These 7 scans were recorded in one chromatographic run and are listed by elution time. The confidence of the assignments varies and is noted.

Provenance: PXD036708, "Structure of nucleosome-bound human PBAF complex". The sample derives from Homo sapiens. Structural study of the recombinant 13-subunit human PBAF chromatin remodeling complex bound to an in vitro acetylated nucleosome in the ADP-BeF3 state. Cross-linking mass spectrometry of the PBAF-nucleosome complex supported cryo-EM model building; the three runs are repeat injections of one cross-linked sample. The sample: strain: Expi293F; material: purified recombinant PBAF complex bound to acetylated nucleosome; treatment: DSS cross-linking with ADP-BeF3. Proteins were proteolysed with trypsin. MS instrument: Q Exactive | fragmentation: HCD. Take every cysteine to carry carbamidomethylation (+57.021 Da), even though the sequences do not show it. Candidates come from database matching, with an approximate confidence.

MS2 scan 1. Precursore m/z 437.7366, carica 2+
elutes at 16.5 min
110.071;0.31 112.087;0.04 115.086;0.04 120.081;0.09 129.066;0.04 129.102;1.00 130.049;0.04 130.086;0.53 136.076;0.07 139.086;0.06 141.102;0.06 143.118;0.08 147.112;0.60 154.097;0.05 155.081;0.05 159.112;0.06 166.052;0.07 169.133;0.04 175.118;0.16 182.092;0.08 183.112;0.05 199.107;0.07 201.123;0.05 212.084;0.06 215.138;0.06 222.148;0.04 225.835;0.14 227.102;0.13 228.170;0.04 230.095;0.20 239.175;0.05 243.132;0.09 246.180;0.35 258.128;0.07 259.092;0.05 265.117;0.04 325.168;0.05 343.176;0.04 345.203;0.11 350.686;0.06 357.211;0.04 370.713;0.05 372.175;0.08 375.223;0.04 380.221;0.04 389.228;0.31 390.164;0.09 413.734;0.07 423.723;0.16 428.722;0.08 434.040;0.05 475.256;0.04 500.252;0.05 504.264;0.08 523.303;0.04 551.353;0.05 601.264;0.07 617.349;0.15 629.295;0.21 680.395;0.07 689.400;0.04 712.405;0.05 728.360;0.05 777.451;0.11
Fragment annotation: -
Peptide: none found

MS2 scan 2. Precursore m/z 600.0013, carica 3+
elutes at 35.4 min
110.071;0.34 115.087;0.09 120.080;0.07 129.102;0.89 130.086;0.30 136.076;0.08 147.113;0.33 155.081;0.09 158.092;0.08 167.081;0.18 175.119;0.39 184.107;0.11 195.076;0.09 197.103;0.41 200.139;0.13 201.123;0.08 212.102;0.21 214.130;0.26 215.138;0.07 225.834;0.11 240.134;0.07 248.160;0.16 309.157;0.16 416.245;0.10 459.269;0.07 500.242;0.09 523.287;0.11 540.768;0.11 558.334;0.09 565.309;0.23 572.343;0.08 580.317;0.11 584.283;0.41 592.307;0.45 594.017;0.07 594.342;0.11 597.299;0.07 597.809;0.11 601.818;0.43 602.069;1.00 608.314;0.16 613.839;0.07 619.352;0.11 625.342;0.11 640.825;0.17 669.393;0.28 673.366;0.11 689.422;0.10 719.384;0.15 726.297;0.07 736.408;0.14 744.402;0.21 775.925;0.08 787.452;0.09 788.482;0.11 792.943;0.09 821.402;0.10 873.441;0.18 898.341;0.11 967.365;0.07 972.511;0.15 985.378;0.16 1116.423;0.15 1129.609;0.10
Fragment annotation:
ion	m/z
y(1)-H2O+	129.102
y(1)-NH3+	130.086
y(1)+	147.113
b(2)-NH3+	197.103
b(2)+	214.130
y(2)+	248.160
int. PNP	309.157
b(8)-H2O++	416.245
y(10)-NH3++	523.287
b(11)++	565.309
y(5)+	572.343
a(6)+	580.317
b(6)+	608.314
b(12)++	613.839
y(6)+	669.393
b(14)++	719.384
b(7)+	736.408
b(15)++	775.925
y(15)++	792.943
b(11)+	1129.609
Peptide: GRPPAEKLS(-h2o)PNPPNLTK
Probability: 70%

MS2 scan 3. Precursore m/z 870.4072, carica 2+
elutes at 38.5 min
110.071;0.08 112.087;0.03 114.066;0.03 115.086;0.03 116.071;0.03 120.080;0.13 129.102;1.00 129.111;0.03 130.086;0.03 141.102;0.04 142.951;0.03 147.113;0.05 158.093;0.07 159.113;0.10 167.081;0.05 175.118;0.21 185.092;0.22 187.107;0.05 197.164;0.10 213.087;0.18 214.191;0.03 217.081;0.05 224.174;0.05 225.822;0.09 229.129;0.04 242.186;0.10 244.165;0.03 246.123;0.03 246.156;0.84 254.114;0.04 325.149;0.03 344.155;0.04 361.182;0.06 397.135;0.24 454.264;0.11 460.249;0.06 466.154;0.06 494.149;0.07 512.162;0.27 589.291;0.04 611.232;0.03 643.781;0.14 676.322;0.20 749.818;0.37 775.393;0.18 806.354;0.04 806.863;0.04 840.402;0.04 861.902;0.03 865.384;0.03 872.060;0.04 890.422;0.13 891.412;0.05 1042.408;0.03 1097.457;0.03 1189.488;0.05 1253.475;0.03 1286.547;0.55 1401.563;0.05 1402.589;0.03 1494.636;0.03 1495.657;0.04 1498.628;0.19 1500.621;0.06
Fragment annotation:
ion	m/z
imm. R-NH3	112.087
y(1)-NH3+	158.093
int. VS-CO	159.113
y(1)+	175.118
int. PD-CO	185.092
int. VS	187.107
int. PD	213.087
a(2)+	214.191
int. SE	217.081
b(2)-H2O+	224.174
y(2)-NH3+	229.129
b(2)+	242.186
y(2)+	246.156
y(3)-NH3+	344.155
y(3)+	361.182
int. DPD(-h2o)S	397.135
b(4)+	454.264
y(4)+	460.249
int. PD(-h2o)SDD	512.162
y(5)+	589.291
int. PD(-h2o)SDDV	611.232
y(12)++	643.781
y(6)+	676.322
y(14)++	749.818
y(7)+	775.393
y(15)++	806.354
parent-NH3++	861.902
y(8)+	890.422
y(11)+	1189.488
y(12)+	1286.547
y(13)+	1401.563
b(14)+	1494.636
y(14)+	1498.628
Peptide: KIPDPD(-h2o)SDDVSEVDAR
Probability: 30%
Next best: KIPDPDSD(-h2o)DVSEVDAR (confidence 30%); KIPDPDS(-h2o)DDVSEVDAR (confidence 25%)
The fragments leave the site open.
Protein's organism: Homo sapiens

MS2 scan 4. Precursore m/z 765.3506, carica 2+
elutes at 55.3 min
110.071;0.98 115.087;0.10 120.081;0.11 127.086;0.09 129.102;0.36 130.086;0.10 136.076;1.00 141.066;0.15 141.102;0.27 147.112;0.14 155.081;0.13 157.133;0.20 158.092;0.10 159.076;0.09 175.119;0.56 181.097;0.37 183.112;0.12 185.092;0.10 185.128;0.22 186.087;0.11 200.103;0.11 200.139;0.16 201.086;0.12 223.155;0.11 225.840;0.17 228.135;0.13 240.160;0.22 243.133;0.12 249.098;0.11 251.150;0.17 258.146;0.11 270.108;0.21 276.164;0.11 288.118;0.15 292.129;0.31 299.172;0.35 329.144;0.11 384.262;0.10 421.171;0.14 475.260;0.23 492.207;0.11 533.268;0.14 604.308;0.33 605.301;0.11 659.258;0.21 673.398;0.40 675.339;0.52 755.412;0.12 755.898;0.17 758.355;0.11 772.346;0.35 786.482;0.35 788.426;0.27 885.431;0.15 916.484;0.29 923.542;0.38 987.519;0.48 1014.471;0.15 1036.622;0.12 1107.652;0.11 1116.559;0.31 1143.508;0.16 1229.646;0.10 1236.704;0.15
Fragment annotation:
ion	m/z
y(1)-H2O+	129.102
y(1)-NH3+	130.086
b(2)-H2O+	141.066
y(1)+	147.112
b(2)+	159.076
y(2)-H2O+	258.146
b(3)-H2O+	270.108
b(3)+	288.118
y(6)+	659.258
b(7)+	758.355
y(7)+	772.346
y(8)+	885.431
y(9)+	1014.471
y(10)+	1143.508
Peptide: ASEVEEILD(-h2o)GNDEK
Probability: 15%
Next best: ASEVEEILDGND(-h2o)EK (confidence 15%); ASEVEEILDGNDE(-h2o)K (confidence 10%)
The fragments leave the site open.

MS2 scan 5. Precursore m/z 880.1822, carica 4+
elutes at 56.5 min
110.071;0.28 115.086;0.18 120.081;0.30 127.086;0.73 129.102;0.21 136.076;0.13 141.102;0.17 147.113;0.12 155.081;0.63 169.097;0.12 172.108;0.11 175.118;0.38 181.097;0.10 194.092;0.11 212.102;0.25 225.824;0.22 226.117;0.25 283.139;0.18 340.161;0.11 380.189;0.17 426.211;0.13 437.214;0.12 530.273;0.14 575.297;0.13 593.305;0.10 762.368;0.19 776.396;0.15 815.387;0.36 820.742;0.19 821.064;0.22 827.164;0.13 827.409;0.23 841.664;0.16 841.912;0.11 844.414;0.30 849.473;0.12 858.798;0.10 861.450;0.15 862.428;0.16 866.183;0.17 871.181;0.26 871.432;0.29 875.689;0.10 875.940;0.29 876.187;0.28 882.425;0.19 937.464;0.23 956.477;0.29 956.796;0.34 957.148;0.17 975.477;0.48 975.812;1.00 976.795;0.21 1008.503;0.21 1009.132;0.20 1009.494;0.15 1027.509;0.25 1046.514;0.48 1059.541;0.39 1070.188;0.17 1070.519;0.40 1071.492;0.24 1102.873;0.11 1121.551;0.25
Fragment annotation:
ion	m/z
imm. F	120.081
a(2)+	127.086
imm. Y	136.076
int. PA-CO	141.102
b(2)+	155.081
int. PA	169.097
y(1)+	175.118
b(3)-H2O+	194.092
b(3)+	212.102
int. GPA	226.117
int. GPAG	283.139
b(5)+	380.189
y(4)-NH3+	426.211
b(6)+	437.214
y(5)+	530.273
b(8)-H2O+	575.297
b(8)+	593.305
y(8)+	815.387
y(35)++++	827.164
y(35)++++ M+1	827.409
y(25)+++	862.428
b(21)-H2O++	871.432
parent-NH3++++	875.689
parent-NH3++++ M+1	875.940
parent-NH3++++ M+2	876.187
y(28)+++	937.464
y(19)++	956.477
y(30)+++	975.477
y(30)+++ M+1	975.812
y(31)+++	1008.503
y(32)+++	1027.509
y(33)+++	1046.514
y(34)+++	1070.188
y(21)++	1070.519
y(36)+++	1121.551
Peptide: GPGPAGGVGGPGAAAFRPMGPAGPAAQYQRPGMSPGNR picked at isotope +1
Probability: 90%
Chemical formula: C151H234N50O44S2 | Protein's organism: Homo sapiens

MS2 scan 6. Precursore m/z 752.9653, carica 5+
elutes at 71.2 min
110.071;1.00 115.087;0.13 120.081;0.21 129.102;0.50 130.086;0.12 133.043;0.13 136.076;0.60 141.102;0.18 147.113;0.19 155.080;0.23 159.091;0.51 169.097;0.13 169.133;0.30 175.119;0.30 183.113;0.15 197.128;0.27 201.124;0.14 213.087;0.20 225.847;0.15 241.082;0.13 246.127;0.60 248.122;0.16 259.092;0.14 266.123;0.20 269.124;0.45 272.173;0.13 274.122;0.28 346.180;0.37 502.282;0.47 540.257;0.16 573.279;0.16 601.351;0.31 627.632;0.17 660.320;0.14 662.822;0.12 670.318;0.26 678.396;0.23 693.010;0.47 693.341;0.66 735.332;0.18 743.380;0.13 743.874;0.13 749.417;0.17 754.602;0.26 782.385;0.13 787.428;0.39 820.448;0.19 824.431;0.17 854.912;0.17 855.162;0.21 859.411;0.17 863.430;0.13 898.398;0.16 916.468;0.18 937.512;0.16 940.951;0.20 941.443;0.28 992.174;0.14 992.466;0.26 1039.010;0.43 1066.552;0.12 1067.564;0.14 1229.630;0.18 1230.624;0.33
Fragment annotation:
ion	m/z
imm. H	110.071
imm. Y	136.076
imm. W	159.091
b(2)+	266.123
int. PGN	269.124
y(3)+	346.180
y(4)+	502.282
b(15)+++	540.257
b(16)+++	573.279
y(5)+	601.351
b(17)+++	627.632
b(19)+++	693.010
b(19)+++ M+1	693.341
b(7)-H2O+	735.332
b(22)+++	782.385
y(6)+	787.428
b(16)++	859.411
y(7)+	916.468
b(17)++	940.951
b(19)++	1039.010
b(23)++	1229.630
Peptide: HQGTVTEDKNNASHVVYPVPGNLEEEEWVRPVM
Probability: 90%
Chemical formula: C164H250N46O54S | Precursor error: -1.3 ppm | Protein's organism: Homo sapiens

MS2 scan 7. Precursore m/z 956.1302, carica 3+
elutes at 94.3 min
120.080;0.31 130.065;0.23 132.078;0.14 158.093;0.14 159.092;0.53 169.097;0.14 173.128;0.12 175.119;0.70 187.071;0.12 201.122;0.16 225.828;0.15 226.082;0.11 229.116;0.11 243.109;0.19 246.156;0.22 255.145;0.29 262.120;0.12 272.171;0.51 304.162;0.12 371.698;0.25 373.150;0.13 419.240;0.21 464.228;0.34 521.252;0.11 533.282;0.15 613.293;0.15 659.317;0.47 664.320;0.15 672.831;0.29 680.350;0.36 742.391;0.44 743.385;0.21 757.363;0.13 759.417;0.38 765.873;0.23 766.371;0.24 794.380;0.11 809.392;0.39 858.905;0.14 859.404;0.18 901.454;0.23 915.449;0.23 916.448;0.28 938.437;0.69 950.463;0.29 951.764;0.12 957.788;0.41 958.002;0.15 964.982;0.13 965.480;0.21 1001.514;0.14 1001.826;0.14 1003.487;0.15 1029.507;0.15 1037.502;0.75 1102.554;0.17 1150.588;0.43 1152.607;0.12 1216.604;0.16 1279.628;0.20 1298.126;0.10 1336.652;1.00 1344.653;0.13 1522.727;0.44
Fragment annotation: -
Peptide: no reliable match